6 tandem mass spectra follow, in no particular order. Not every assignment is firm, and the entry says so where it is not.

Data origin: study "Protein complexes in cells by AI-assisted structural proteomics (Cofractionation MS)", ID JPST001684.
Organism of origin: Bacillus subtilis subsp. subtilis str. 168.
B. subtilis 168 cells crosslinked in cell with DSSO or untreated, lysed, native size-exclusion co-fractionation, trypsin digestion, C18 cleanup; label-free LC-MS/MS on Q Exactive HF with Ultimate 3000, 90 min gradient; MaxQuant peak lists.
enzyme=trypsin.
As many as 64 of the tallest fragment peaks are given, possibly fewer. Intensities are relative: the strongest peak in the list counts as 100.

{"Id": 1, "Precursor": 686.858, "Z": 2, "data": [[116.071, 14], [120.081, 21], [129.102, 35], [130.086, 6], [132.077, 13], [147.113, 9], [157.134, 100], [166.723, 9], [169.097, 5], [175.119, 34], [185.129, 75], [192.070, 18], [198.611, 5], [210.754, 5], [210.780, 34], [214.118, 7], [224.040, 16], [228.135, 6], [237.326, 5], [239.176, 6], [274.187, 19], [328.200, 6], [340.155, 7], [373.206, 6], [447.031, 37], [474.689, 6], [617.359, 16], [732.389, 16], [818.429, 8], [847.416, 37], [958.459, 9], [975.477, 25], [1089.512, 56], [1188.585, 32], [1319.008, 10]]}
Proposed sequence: AIVNQDDE[Methyl]TVVR
Probability: 85%
Other candidates: another sequence or form (15%)
Assignments: 157.134 is a2+, 175.119 is y1+, 185.129 is b2+, 214.118 is internal VN, 274.187 is y2+, 617.359 is y5+, 732.389 is y6+, 847.416 is y7+, 975.477 is y8+, 1089.512 is y9+, 1188.585 is y10+

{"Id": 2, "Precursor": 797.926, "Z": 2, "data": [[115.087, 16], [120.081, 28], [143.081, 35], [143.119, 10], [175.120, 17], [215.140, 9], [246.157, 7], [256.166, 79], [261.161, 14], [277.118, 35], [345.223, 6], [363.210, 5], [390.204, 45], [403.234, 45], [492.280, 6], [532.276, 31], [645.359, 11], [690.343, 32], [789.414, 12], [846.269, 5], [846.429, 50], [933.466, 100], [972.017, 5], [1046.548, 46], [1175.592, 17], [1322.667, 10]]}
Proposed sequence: EAFLSLSGEAKSQAR selected as M+1
Probability: 80%
Other candidates: another sequence or form (20%)
Assignments: 120.081 is imm(F), 175.120 is y1+, 246.157 is y2+, 789.414 is y7+, 846.429 is y8+, 933.466 is y9+, 1046.548 is y10+

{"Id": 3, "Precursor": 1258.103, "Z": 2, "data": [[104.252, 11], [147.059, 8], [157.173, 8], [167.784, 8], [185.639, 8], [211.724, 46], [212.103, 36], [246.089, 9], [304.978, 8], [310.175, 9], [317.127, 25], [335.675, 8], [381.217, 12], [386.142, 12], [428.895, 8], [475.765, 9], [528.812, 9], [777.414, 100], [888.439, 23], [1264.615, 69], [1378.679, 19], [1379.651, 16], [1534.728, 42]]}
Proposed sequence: AC[+71.0371]AMSGYLLGVNPFDQPGVE[+14.0157]AYK
Probability: 35%
Other candidates: another sequence or form (65%)
Assignments: 212.103 is internal NP, 246.089 is b2+, 310.175 is y2+, 317.127 is b3+, 381.217 is y3+, 777.414 is y7+, 888.439 is y8-NH3+, 1264.615 is y11+, 1378.679 is y12+, 1534.728 is y14+

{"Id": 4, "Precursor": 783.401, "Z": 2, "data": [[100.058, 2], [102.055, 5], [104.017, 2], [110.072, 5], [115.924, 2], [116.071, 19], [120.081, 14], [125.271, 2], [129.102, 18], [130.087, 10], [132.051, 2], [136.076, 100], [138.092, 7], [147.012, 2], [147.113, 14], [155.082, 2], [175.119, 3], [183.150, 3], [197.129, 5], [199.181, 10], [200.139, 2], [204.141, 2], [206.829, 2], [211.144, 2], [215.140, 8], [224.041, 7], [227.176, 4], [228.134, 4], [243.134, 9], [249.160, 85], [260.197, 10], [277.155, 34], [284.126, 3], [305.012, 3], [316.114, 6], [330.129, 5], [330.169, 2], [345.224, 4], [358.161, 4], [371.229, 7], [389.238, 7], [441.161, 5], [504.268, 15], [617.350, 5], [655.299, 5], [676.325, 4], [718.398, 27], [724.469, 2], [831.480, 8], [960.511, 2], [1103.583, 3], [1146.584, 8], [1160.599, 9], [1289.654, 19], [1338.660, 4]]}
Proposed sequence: YLEGE[Methyl]EITIDELK
Probability: 75%
Other candidates: YLEGEE[Methyl]ITIDELK (10%); another sequence or form (15%)
The site of the modification is ambiguous.
Assignments (first sequence): 102.055 is imm(E), 129.102 is y1-H2O+, 130.087 is y1-NH3+, 136.076 is imm(Y), 147.113 is y1+, 197.129 is internal IT-H2O, 215.140 is internal IT, 243.134 is internal LE, 249.160 is a2+, 260.197 is y2+, 277.155 is b2+, 330.129 is internal EGE[Methyl], 358.161 is internal IDE, 371.229 is y3-H2O+, 389.238 is y3+, 504.268 is y4+, 617.350 is y5+, 718.398 is y6+, 831.480 is y7+, 1103.583 is y9+, 1160.599 is y10+, 1289.654 is y11+

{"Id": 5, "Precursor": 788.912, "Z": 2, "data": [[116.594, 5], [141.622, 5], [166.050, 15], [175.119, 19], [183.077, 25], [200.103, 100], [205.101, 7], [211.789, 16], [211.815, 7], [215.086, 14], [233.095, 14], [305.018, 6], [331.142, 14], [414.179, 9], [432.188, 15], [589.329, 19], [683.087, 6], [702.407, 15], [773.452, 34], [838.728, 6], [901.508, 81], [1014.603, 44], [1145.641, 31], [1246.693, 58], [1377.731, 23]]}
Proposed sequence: no reliable match

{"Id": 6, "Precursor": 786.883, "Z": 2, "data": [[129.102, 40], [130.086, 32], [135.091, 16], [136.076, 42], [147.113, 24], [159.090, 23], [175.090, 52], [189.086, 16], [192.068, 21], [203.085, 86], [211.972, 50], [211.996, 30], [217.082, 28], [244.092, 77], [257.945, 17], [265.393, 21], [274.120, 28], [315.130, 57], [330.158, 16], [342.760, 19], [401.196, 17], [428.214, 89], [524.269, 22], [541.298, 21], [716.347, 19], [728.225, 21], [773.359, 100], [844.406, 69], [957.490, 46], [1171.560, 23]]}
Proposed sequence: MAAQDVLAGPEAE[Methyl]EK
Probability: 35%
Other candidates: MAAQDVLAGPEAEE[Methyl]K (35%); MAAQDVLAGPE[Methyl]AEEK (20%)
The site of the modification is ambiguous.
Assignments (first sequence): 129.102 is y1-H2O+, 130.086 is y1-NH3+, 147.113 is y1+, 175.090 is a2+, 203.085 is b2+, 244.092 is internal QD, 274.120 is b3+, 315.130 is internal AQD, 716.347 is y6+, 773.359 is y7+, 844.406 is y8+, 957.490 is y9+